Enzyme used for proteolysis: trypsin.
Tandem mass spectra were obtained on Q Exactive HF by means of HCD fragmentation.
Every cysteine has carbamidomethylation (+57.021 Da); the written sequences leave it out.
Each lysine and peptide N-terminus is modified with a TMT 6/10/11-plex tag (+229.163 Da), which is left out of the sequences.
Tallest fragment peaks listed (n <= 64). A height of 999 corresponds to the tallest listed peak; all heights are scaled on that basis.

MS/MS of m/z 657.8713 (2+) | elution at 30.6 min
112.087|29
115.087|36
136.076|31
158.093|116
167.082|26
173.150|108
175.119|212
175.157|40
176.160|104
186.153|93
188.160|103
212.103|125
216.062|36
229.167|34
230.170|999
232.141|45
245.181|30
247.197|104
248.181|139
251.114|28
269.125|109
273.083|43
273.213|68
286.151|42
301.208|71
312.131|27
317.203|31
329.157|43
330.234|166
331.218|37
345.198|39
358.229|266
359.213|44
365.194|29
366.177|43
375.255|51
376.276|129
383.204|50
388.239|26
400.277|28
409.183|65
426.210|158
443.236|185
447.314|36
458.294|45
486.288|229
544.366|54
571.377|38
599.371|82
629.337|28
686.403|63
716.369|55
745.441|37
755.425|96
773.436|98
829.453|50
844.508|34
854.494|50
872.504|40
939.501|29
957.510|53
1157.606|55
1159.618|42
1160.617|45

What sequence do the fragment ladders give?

The precursor sits at m/z 657.8713 with charge 2+, so the neutral mass is 1313.728 Da.

Here is the y series, read from the C-terminus and starting from water plus a proton (19.018):
y1 175.119: +156.101 = R
y2 232.141: +57.022 = G
y4 443.236: +211.095 = possibly N + P
y6 629.337: +186.101 = possibly S + V
y7 716.369: +87.032 = S
y8 829.453: +113.084 = L/I
y9 957.510: +128.057 = Q
MH+ - last y ion: 357.23 = Q with the terminal +229.16

Starting from a proton (1.007), the b series reads from the N-terminus:
b1 358.229: +357.222 = Q with the terminal +229.16
b2 486.288: +128.059 = Q
b3 599.371: +113.083 = L/I
b4 686.403: +87.032 = S
b5 773.436: +87.033 = S
b6 872.504: +99.068 = V

Reading, N- to C-terminus: QQLSSV[211.095]GR (unresolved stretches are given as masses). I and L are not distinguished.

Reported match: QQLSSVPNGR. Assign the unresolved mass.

The gap of 211.095 is PN, calculated 211.096.
The whole peptide comes to 1313.725 Da, against 1313.728 measured.

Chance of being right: 0.99
Labelled peaks: cleaved tag (230.170); b1 (358.229); b2 (486.288); y1 (175.119); y4 (443.236); a1 (330.234); y4-NH3 (426.210); y1-NH3 (158.093); internal-PNG (269.125); b5 (773.436); b5-H2O (755.425); b3 (599.371); b4 (686.403); y7 (716.369); y9 (957.510); y8 (829.453); b6-H2O (854.494); y2 (232.141); a2 (458.294); y3-NH3 (329.157); b6 (872.504); a3 (571.377); a5 (745.441); a6 (844.508); R-NH3 immonium (112.087); y9-H2O (939.501); y6 (629.337)